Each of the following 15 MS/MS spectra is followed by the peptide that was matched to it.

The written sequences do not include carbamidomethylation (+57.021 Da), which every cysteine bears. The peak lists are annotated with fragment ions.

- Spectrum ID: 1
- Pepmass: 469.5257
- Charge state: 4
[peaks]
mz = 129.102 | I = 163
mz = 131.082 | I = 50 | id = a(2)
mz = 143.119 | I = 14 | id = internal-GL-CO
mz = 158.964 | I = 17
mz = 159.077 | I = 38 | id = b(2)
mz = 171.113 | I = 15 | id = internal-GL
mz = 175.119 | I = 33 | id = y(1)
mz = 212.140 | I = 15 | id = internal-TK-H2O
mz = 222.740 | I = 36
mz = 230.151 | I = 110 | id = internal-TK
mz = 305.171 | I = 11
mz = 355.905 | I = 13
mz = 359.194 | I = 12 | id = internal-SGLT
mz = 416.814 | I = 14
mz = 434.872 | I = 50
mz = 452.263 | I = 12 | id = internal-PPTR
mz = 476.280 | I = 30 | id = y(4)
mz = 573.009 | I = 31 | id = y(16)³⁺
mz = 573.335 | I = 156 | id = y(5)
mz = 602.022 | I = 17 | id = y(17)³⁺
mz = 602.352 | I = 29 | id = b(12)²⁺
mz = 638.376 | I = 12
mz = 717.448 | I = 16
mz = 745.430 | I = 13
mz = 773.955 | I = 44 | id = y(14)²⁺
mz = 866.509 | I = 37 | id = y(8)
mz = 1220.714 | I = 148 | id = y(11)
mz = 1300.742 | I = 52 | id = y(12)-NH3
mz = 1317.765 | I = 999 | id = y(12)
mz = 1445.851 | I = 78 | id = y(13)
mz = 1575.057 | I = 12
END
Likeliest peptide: ASGLTKPPTRPPVPSTIR
Confidence: high
Precursor mass error: -0.0 ppm

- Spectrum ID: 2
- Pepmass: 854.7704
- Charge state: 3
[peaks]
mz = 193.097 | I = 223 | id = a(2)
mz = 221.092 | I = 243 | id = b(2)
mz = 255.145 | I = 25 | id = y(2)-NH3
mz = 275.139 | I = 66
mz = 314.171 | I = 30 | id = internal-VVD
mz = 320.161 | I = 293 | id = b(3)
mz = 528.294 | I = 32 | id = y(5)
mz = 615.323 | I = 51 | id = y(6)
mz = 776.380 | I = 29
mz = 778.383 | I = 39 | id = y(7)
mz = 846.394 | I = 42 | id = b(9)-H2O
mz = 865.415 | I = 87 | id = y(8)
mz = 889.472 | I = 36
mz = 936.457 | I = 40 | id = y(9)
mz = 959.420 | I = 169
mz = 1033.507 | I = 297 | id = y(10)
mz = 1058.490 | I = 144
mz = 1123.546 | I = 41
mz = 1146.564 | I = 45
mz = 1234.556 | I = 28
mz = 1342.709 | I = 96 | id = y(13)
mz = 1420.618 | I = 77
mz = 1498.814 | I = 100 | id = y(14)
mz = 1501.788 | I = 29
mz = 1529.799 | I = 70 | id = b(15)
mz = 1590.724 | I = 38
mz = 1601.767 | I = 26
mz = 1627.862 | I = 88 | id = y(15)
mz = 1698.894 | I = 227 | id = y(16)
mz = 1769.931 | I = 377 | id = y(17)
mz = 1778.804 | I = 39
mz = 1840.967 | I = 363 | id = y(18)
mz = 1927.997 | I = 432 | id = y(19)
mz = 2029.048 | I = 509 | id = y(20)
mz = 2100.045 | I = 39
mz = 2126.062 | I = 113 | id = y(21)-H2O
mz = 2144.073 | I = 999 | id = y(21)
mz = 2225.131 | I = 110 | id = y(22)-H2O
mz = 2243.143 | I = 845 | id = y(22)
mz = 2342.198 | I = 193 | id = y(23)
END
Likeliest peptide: GYVVDTSAAAERPVLPASYSGAQPR
Confidence: high
Precursor mass error: +0.8 ppm

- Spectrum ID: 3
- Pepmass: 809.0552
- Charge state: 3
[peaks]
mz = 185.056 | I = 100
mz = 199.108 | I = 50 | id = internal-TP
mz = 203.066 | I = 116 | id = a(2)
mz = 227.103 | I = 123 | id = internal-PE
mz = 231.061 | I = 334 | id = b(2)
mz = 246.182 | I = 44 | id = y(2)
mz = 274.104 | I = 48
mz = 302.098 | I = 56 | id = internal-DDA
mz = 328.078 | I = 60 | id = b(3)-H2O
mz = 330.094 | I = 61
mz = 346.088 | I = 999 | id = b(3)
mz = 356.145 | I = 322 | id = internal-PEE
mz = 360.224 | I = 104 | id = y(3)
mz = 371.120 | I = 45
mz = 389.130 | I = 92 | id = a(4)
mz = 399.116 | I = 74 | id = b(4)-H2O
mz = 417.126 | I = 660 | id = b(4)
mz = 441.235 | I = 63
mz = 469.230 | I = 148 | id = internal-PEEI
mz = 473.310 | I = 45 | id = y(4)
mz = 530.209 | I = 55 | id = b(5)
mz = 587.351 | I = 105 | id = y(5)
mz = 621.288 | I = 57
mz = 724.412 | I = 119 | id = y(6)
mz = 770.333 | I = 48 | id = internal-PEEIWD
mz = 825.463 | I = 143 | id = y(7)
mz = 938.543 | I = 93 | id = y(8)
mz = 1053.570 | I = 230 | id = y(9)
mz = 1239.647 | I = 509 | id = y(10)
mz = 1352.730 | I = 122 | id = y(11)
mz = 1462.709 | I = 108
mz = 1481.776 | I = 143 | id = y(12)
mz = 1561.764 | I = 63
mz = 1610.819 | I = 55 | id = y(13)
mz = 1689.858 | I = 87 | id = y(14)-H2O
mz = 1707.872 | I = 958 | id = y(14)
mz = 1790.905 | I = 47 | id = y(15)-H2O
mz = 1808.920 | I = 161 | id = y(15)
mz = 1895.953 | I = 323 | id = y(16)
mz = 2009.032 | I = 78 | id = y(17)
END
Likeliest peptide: DDDAISTPEEIWDLTHNINVK
Confidence: high
Precursor mass error: -0.3 ppm

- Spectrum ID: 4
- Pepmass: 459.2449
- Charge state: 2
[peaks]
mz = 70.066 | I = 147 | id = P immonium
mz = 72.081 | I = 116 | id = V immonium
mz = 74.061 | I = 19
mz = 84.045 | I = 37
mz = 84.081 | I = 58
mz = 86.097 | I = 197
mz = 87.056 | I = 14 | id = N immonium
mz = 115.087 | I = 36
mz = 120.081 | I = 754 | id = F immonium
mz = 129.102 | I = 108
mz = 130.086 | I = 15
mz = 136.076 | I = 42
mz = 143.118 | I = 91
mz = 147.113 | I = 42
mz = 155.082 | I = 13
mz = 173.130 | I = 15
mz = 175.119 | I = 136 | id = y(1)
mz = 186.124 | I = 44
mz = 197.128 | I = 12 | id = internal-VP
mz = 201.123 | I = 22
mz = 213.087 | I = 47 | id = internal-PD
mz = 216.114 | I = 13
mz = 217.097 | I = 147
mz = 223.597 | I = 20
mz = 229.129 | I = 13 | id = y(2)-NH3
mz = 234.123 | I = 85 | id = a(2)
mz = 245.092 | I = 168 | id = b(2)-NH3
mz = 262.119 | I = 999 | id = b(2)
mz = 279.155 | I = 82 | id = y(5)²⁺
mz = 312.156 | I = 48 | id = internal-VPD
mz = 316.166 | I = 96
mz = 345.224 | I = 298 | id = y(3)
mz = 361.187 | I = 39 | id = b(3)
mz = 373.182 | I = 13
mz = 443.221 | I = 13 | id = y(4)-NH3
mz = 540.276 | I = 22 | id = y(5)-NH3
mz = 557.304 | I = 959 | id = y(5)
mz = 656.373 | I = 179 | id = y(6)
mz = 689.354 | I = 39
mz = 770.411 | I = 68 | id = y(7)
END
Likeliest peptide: FNVPDVAR
Confidence: high
Precursor mass error: -1.5 ppm

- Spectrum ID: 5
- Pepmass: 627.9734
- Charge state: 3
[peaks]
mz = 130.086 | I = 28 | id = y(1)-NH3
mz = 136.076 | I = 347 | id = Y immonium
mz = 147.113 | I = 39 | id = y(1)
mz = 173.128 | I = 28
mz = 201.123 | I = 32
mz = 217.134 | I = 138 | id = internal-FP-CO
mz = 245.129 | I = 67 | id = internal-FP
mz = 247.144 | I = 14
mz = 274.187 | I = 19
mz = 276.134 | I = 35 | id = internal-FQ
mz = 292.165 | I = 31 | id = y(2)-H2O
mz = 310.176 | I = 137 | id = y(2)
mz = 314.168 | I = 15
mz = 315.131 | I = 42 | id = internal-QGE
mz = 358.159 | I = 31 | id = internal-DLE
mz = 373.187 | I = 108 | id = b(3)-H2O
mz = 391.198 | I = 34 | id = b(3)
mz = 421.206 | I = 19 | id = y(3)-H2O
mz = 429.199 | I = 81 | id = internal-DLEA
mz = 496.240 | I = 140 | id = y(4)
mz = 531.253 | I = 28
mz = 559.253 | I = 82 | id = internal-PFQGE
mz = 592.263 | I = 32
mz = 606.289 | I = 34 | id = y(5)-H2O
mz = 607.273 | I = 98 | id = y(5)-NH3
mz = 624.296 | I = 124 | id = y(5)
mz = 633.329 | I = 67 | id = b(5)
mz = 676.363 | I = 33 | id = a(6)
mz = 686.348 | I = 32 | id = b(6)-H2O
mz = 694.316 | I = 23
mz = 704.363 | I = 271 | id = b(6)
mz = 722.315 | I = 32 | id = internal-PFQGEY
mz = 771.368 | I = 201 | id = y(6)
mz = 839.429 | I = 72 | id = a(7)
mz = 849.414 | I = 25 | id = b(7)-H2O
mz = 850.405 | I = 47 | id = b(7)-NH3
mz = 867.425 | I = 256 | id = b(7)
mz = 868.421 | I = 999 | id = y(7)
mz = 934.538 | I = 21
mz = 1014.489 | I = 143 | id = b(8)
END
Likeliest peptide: KFDLEAYFPFQGEYK
Confidence: high
Precursor mass error: -0.1 ppm

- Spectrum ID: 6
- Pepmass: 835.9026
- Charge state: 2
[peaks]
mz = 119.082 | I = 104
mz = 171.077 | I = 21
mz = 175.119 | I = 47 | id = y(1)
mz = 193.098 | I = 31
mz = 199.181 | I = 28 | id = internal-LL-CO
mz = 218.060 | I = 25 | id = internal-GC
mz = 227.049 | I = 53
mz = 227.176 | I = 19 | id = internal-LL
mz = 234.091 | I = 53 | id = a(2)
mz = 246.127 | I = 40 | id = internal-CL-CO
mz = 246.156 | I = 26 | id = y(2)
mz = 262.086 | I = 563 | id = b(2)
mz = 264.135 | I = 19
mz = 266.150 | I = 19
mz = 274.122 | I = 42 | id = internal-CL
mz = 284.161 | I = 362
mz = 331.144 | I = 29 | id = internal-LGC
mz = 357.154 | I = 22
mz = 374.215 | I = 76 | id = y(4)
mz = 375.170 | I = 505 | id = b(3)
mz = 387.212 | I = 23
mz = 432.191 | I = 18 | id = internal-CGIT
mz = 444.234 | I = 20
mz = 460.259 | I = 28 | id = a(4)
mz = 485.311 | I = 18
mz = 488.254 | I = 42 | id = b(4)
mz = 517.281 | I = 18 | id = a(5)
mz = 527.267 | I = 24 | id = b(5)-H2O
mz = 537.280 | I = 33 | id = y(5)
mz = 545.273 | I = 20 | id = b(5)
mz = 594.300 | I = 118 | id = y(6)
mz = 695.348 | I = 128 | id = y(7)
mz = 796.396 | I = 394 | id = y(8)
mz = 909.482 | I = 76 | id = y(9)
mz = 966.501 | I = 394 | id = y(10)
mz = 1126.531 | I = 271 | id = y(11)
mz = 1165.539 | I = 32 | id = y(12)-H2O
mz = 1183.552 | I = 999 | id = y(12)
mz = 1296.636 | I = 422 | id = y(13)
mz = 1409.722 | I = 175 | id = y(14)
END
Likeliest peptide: TCLLGCGITTGYGAAR
Confidence: high
Precursor mass error: -0.6 ppm

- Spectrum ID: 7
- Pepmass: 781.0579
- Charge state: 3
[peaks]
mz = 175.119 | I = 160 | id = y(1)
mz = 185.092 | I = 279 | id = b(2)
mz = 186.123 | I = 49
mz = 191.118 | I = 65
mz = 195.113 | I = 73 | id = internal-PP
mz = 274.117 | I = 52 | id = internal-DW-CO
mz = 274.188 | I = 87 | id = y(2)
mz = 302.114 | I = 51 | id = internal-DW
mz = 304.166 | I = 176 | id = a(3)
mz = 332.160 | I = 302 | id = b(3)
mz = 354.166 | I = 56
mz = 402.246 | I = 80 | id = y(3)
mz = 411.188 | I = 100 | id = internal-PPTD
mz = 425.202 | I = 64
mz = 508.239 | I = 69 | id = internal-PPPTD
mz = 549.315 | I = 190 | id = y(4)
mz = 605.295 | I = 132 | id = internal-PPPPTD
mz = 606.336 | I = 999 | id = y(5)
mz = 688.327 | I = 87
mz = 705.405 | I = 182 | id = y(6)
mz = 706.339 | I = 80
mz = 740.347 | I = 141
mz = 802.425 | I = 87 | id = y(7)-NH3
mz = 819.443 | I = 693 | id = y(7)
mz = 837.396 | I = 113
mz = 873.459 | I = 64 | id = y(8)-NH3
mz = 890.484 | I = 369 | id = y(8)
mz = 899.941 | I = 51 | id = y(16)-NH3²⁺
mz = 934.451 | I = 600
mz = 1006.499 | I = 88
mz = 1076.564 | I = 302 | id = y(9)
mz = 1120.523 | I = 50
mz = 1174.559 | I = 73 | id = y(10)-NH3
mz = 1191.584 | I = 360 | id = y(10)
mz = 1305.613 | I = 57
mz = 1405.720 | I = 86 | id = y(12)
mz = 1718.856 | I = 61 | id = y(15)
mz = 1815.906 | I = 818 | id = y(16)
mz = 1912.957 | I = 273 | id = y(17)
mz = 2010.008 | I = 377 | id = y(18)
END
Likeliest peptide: [Acetyl]-AAFPPPPTDTIDWANVGFQVR
Confidence: high
Precursor mass error: -0.9 ppm

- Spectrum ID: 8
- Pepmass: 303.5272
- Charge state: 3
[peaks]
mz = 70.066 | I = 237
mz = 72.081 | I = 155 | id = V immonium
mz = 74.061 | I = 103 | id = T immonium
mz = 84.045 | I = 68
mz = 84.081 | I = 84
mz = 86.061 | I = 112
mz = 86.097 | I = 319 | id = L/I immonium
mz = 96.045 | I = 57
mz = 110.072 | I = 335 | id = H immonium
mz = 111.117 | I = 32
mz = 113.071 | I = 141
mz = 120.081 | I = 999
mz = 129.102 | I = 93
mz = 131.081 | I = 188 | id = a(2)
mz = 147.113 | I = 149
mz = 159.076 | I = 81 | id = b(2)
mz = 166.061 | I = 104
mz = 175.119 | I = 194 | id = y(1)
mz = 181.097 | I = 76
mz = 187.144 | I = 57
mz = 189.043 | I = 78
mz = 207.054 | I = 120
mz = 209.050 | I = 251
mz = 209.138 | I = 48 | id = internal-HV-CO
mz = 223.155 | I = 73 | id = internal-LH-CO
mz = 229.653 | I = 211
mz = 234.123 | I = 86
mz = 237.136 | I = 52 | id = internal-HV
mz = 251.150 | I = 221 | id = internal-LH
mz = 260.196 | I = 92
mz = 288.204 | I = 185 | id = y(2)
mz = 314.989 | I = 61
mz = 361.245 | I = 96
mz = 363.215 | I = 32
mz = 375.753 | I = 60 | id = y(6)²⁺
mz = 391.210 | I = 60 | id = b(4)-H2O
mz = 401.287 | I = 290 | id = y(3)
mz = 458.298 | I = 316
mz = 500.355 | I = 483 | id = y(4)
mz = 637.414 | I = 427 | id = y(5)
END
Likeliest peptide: GTLHVLIR
Confidence: high
Precursor mass error: -0.6 ppm

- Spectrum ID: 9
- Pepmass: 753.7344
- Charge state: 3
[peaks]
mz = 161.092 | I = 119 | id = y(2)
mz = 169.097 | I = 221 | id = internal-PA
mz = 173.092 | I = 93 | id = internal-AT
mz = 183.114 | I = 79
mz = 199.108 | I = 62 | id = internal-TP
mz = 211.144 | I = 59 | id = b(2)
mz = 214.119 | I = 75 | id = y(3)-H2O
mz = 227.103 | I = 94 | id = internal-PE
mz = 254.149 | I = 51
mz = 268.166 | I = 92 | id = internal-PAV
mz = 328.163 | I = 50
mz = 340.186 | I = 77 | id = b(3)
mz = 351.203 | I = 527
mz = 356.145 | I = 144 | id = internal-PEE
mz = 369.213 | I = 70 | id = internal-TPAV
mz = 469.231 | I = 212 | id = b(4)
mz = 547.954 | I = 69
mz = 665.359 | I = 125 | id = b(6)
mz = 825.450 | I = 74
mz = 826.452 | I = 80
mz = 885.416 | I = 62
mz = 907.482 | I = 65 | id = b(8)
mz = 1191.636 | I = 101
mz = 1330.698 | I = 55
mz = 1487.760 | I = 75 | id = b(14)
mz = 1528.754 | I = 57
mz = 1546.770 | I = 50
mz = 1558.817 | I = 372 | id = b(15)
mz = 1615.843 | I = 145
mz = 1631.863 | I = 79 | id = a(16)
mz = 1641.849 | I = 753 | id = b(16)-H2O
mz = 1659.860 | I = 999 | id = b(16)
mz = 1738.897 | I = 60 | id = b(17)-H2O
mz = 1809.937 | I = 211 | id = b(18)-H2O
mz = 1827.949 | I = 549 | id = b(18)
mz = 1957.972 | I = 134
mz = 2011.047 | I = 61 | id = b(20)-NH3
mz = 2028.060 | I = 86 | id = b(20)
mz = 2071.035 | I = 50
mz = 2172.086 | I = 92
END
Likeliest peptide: LPEEPVNKPEPVTGATPAVTAAA
Confidence: high
Precursor mass error: +0.9 ppm

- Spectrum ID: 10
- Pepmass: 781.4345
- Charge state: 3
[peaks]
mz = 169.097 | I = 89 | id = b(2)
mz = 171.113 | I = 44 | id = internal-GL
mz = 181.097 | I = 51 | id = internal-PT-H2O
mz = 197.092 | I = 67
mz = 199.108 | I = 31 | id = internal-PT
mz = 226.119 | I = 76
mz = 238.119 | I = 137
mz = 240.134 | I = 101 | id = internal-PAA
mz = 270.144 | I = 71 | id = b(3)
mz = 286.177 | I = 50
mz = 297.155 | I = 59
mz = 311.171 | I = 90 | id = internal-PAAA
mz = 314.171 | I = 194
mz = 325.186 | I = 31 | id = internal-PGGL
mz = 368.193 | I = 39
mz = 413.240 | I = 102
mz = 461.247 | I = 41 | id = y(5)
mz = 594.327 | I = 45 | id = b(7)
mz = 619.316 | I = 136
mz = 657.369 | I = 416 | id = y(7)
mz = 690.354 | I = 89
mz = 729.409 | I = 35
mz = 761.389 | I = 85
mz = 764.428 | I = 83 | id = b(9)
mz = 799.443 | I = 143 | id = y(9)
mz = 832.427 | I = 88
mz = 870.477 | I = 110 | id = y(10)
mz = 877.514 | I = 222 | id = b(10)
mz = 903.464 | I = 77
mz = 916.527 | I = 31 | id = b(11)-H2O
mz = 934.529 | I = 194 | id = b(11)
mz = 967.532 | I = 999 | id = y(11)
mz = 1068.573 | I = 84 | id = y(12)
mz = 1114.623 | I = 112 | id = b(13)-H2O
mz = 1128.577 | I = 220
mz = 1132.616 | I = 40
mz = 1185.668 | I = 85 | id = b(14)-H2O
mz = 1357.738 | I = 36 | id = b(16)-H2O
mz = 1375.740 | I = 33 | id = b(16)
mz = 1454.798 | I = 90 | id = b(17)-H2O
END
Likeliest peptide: APTPGGLGLLGPTAATPAAAPVGAASR
Confidence: high
Precursor mass error: +2.7 ppm

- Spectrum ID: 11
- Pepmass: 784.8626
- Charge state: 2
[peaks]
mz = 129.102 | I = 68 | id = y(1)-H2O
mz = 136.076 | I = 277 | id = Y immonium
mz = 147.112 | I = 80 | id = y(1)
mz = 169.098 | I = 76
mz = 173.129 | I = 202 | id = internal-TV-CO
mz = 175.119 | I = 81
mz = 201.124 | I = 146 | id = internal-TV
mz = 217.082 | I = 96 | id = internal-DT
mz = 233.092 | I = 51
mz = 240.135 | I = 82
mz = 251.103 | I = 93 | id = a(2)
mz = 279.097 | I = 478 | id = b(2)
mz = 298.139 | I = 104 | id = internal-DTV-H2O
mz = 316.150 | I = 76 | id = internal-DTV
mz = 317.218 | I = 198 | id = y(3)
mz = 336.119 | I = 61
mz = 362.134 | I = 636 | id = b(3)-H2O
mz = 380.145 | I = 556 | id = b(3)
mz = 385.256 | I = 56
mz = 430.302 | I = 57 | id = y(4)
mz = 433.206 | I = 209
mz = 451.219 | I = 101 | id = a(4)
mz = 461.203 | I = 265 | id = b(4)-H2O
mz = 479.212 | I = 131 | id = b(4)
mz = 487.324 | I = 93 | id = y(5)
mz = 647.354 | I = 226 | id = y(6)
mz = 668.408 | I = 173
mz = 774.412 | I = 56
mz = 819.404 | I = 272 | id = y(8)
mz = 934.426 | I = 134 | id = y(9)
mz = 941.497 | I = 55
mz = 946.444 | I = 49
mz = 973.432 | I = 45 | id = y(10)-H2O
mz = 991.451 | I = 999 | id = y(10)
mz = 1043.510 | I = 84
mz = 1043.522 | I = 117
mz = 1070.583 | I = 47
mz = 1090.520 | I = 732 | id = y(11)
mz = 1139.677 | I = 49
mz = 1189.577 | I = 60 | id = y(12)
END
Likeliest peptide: YDTVVGDGDCGIGLK
Confidence: fairly high
Precursor mass error: -5.2 ppm

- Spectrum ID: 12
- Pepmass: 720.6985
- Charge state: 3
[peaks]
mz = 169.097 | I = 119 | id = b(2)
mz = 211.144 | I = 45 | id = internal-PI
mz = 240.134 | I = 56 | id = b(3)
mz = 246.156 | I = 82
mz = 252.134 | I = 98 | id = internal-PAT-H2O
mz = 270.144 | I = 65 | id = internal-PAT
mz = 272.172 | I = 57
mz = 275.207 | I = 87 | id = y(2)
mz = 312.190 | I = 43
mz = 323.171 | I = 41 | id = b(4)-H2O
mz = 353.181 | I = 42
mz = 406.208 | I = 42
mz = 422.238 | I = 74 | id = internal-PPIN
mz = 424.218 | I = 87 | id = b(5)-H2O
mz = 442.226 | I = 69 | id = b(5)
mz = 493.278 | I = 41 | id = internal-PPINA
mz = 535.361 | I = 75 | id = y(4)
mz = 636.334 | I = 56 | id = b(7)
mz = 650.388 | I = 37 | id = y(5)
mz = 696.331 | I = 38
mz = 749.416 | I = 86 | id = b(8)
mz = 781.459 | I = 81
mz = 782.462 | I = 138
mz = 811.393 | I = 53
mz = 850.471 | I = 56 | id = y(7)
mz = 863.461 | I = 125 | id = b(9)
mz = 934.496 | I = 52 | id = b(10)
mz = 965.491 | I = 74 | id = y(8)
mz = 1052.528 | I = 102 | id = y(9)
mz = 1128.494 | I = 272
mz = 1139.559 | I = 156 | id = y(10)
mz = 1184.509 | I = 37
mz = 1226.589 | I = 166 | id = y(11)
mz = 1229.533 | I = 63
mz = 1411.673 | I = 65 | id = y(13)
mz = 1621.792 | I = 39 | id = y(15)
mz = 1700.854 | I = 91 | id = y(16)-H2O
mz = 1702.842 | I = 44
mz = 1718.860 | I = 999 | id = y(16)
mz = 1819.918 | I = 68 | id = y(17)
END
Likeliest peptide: APATTPPINASSSDEADFIKK
Confidence: high
Precursor mass error: -0.4 ppm

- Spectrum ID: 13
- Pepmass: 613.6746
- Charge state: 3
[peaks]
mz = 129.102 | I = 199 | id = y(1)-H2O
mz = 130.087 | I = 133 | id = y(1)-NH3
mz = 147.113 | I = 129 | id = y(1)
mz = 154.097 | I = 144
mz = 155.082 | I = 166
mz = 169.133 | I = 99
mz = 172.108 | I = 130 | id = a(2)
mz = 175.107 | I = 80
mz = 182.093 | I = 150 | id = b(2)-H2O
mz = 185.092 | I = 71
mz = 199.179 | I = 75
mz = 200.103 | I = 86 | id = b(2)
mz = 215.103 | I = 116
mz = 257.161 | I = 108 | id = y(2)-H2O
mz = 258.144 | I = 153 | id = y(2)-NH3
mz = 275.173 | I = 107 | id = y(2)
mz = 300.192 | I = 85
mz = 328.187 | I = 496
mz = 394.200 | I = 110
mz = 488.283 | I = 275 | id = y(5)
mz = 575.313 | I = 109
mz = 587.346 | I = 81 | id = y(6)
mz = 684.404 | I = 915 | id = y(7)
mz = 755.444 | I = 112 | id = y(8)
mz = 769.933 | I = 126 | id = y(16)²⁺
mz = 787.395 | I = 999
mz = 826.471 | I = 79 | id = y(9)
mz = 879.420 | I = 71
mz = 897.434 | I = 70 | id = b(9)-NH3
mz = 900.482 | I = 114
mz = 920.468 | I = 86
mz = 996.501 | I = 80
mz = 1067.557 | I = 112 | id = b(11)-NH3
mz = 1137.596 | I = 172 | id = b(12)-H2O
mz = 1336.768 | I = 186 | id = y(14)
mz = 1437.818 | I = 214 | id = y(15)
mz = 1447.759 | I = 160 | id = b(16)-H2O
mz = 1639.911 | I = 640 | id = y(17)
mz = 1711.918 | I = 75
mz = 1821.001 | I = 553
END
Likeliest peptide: QATTTGRPTVAAPVGGVQK
Confidence: high
Precursor mass error: +0.5 ppm

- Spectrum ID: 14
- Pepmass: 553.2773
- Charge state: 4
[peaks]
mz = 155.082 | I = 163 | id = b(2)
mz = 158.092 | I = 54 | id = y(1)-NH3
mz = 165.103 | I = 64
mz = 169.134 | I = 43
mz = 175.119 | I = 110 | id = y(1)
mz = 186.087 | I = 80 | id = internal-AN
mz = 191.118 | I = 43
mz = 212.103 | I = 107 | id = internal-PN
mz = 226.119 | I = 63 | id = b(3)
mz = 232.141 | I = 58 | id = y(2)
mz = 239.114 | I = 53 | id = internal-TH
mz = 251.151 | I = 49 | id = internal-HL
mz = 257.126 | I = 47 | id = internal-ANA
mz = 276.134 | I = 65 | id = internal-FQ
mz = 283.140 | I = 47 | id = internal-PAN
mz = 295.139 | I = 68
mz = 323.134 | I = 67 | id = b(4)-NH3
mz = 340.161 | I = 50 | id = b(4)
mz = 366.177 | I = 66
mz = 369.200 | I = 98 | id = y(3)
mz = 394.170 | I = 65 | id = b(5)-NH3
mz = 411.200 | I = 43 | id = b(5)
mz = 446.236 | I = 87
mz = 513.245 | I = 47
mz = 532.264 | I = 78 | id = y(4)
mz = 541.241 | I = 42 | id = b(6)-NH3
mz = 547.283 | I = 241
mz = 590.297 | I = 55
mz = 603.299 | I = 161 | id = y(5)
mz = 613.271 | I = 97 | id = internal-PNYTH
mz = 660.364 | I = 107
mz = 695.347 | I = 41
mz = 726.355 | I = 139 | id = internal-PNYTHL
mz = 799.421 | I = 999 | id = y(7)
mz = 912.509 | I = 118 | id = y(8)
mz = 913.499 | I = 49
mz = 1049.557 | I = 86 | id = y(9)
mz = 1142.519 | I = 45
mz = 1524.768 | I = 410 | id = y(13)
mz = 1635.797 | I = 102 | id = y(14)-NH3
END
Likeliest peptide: GPANAFQPNYTHLPVAYHGR
Confidence: high
Precursor mass error: -0.7 ppm

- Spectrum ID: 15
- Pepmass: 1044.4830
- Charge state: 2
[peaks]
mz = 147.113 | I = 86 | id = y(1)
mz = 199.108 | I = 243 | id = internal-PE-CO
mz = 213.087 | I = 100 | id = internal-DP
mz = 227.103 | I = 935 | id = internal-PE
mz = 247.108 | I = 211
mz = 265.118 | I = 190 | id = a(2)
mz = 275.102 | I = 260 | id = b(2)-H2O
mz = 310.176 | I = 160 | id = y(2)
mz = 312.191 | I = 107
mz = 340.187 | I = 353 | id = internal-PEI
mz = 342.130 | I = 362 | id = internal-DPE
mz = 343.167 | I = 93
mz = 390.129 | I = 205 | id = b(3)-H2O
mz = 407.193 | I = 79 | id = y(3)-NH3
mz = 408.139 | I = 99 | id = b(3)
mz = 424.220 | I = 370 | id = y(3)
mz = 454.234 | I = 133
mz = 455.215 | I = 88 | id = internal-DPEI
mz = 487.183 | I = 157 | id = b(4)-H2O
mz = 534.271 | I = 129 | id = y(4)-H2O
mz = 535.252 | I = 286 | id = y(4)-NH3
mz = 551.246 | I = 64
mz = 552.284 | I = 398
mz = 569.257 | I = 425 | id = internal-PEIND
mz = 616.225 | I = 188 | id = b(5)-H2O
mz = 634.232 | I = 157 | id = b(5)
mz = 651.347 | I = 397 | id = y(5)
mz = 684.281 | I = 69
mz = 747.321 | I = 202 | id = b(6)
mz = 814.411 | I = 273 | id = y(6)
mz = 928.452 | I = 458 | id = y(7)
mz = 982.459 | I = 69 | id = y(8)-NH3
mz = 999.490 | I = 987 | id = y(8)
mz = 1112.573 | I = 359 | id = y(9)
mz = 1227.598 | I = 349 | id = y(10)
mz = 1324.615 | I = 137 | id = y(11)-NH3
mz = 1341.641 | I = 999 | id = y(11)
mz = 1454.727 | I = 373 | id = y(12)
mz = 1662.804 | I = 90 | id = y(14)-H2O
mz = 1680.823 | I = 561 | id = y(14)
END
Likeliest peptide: EYDPEINDIANYVQNYK
Confidence: high
Precursor mass error: +1.5 ppm

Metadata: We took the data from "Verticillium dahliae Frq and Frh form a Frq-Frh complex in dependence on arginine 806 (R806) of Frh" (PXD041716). Source organism: Verticillium dahliae JR2. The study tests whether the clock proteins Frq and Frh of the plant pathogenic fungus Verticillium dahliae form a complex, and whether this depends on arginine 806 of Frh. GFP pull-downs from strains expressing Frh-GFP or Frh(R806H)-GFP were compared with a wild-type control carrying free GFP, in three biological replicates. Cleavage enzyme: trypsin. The measurements were made on Q Exactive HF. Note that fragments of known charge are reported as if singly charged.